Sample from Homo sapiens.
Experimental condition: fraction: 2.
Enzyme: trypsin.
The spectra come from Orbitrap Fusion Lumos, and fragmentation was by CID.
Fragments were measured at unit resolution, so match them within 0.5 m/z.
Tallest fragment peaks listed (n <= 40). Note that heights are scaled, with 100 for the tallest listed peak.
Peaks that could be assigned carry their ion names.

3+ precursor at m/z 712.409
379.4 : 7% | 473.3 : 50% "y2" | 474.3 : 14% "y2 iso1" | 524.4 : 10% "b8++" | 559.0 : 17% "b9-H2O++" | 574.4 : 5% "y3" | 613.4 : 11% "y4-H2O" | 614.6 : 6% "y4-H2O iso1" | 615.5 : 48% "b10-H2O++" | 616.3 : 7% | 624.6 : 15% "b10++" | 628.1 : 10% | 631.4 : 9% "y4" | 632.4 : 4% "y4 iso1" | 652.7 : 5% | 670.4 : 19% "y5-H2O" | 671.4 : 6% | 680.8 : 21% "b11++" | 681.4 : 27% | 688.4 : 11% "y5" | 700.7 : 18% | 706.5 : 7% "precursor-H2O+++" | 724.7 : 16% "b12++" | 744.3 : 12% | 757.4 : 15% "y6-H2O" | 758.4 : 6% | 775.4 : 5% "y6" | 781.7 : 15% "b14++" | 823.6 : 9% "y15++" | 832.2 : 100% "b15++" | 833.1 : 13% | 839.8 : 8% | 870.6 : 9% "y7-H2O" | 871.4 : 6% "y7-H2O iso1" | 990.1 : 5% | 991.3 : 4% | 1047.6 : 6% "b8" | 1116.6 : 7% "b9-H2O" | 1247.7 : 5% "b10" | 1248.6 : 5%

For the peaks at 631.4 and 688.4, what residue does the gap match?
gap=57.0; residue=glycine (G); residue mass=57.0

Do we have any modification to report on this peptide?
Yes, this peptide carries a TMT 6/10/11-plex tag on the N-terminus and a TMT 6/10/11-plex tag on K17.

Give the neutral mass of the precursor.
Take the m/z, subtract 1.00728, multiply what remains by 3, and you get 2134.205 Da.

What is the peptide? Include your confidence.
(tmt)-FLGDSANLSILSGGTPK(tmt)
Confidence: high, 99%
Alternatives: none in contention

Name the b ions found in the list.
b8, b10, b11, b12, b14 and b15.

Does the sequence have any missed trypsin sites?
There are none.

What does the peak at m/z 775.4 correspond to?
m/z 775.4 is y6: the last 6 residues (SGGTPK), charge 1+.

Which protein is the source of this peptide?
M-phase inducer phosphatase 3 (CDC25C, P30307), residues 53 to 69.